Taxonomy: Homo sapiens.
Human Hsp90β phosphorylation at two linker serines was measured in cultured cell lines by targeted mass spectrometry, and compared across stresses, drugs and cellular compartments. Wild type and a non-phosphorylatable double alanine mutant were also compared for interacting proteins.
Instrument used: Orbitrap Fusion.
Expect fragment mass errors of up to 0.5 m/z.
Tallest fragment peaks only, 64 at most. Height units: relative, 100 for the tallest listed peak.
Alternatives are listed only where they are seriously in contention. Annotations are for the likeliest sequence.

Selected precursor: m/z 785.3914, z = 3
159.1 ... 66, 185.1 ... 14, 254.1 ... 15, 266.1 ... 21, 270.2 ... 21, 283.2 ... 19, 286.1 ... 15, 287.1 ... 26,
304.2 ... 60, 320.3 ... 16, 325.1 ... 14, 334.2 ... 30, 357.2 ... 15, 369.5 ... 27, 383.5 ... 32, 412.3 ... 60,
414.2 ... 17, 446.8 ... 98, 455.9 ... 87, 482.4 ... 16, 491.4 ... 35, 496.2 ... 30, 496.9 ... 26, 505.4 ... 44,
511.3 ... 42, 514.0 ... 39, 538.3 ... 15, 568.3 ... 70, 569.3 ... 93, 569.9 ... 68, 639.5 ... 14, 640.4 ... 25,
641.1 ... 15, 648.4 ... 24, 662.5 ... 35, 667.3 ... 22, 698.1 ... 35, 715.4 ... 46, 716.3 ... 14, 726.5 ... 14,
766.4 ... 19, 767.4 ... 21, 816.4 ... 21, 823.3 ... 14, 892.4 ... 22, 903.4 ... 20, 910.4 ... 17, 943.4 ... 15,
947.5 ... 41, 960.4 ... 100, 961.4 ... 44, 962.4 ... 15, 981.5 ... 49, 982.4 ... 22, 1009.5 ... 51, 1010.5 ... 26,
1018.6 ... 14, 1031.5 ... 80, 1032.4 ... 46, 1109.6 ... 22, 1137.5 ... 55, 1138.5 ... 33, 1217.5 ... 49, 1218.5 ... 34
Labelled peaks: y2 at 283.2, y3 at 414.2, y4 at 511.3, y5 at 568.3, y6 at 715.4, y7 at 816.4, y8 at 903.4, y9 at 960.4, y10 at 1031.5, y11 at 1217.5, b2 at 304.2, b4 at 538.3, b5 at 667.3, b5^2 at 334.2, b7 at 823.3, b7^2 at 412.3, b8 at 910.4, b8^2 at 455.9, b9 at 1009.5, b9^2 at 505.4, b10 at 1137.5, b10^2 at 569.3, b11^2 at 662.5, b12^2 at 698.1, b13^2 at 726.5, y2-NH3 at 266.1, y9-NH3 at 943.4, b2-H2O at 286.1, b2-NH3 at 287.1, b8-H2O at 892.4, b6 or y14^2 at 766.4, imm. W at 159.1, y6 iso1 at 716.3, y9 iso1 at 961.4, b9 iso1 at 1010.5, y10 iso1 at 1032.4, b10 iso1 at 1138.5, y11 iso1 at 1218.5
Proposed sequence: HR(+10)PHEVGSVQWAGSTFGPMQK(+8)
Confidence: near certain, 99%
Modified residues: a heavy SILAC label on R2 and a heavy SILAC label on K21
Molecular formula: C91[13C]12H154N26[15N]6O29S
Calculated mass: 2353.1505 Da
Precursor error: +0.8 ppm
Share of listed intensity explained: 67%
Backbone bonds with an ion: 16 of 20
Protein's organism: Homo sapiens
Observed mass: 2353.152 Da
Order not shown by the fragments: H1-R2, P3-H4, V6-G7, Q20-K21